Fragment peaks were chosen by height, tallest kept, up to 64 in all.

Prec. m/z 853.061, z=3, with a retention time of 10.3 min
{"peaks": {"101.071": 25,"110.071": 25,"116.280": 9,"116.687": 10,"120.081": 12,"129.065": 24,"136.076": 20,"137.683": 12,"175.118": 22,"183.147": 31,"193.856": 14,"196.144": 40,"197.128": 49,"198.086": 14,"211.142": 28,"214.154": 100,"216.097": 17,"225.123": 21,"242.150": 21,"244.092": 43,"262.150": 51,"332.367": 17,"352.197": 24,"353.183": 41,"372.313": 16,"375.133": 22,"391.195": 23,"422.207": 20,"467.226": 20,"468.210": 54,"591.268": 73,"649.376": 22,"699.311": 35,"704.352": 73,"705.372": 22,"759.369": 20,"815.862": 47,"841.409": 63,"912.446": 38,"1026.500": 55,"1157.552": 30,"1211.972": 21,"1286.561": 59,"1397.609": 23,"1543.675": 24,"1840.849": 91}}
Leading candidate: QIQDMTPLSEQEMNAHLAEESR
Probability: 0.99
Other candidates: none
Formula: C104H169N31O40S2
Bonds covered: 14 of 21
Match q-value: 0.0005
Precursor neutral mass: 2556.161 Da
Order taken from the database: Q1-I2, Q3-T6, P7-L8, E10-Q11, A18-E19
Peak labels: 101.071 is a1; 110.071 is imm. H; 175.118 is y1; 183.147 is internal PL-CO; 211.142 is internal PL; 214.154 is a2; 216.097 is internal QD-CO; 225.123 is b2-NH3; 242.150 is b2; 244.092 is internal QD; 262.150 is y2; 352.197 is b3-H2O; 353.183 is b3-NH3; 375.133 is internal QDM; 391.195 is y3; 467.226 is b4-H2O; 468.210 is b4-NH3; 591.268 is y5; 699.311 is b6-H2O; 704.352 is y6; 815.862 is y14²⁺; 841.409 is y7; 912.446 is y8; 1026.500 is y9; 1157.552 is y10; 1286.561 is y11; 1397.609 is y12-NH3; 1543.675 is y13; 1840.849 is y16

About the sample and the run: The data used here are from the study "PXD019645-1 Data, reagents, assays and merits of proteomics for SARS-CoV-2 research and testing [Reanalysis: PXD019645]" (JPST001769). The proteins were cleaved with trypsin. Recorded on Orbitrap Fusion Lumos.